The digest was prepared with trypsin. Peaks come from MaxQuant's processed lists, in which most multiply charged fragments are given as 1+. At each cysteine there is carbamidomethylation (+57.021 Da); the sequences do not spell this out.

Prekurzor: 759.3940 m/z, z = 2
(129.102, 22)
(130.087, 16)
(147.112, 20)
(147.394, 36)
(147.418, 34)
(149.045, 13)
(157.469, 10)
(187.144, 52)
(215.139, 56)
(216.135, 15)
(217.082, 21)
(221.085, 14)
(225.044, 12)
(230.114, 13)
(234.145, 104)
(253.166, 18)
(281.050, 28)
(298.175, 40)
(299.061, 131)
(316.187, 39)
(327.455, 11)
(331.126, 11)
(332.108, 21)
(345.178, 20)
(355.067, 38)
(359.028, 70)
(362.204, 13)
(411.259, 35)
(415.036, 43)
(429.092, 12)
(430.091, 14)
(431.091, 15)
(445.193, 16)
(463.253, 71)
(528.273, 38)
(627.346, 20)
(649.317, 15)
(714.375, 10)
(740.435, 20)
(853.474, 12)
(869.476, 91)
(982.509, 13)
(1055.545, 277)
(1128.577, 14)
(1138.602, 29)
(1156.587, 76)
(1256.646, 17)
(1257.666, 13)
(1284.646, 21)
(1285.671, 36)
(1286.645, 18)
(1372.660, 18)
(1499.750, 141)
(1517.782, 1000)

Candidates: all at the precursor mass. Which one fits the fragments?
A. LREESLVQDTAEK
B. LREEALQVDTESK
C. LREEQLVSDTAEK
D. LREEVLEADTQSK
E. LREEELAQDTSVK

Option D, LREEVLEADTQSK. Matched b and y fragment ions: 2 for A, 4 for B, 2 for C, 12 for D and 2 for E.

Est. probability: 0.99
Identified fragments: y1-H2O at 129.102 | y1-NH3 at 130.087 | y1 at 147.112 | y2-H2O at 216.135 | y2 at 234.145 | b2-NH3 at 253.166 | y3-NH3 at 345.178 | y3 at 362.204 | y4 at 463.253 | b4 at 528.273 | b5 at 627.346 | y6 at 649.317 | b6 at 740.435 | b7 at 869.476 | b9 at 1055.545 | b10 at 1156.587 | a11 at 1256.646 | b11 at 1284.646 | precursor at 1517.782